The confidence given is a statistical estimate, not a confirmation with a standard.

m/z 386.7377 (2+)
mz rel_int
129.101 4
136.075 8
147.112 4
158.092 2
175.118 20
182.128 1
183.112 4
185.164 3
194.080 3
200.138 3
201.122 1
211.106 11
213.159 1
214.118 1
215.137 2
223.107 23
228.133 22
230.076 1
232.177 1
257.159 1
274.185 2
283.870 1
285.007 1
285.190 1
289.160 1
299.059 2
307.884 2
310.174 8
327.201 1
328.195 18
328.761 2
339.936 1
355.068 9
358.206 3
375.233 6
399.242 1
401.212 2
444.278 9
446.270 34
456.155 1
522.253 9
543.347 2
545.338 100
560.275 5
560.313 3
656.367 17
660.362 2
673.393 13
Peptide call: VQVATVR
Est. probability: 99%
Runners-up: none in contention
Mods: none; Molecular formula: C33H61N11O10; Matched intensity: 71%; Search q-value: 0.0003; Observed mass: 771.461 Da; Stretches of unproven order: none
Marked peaks:
  175.118 y1
  274.185 y2
  375.233 y3
  446.270 y4
  545.338 y5
  673.393 y6
  228.133 b2
  327.201 b3
  158.092 y1-NH3
  257.159 y2-NH3
  358.206 y3-NH3
  656.367 y6-NH3
  328.195 y6-H2O(2+)
  211.106 b2-NH3
  310.174 b3-NH3
  200.138 a2
  183.112 int. TV-H2O
  201.122 int. TV

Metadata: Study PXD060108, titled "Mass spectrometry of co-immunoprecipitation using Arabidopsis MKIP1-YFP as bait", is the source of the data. Biological source: Arabidopsis thaliana. Soluble leaf proteins immunoprecipitated with anti-YFP µMACS beads; TCA precipitation, microwave trypsin digestion, optional Phoenix cleanup; nanoAcquity C18 90-min gradient, Q Exactive DDA top12 HCD; MaxQuant. Conditions of this sample: strain: Col-0; extract: anti-YFP co-immunoprecipitate. Cleavage enzyme: trypsin. What were the spectra measured on? Q Exactive. Fragment m/z values are singly charged equivalents where a charge could be assigned, and as recorded otherwise.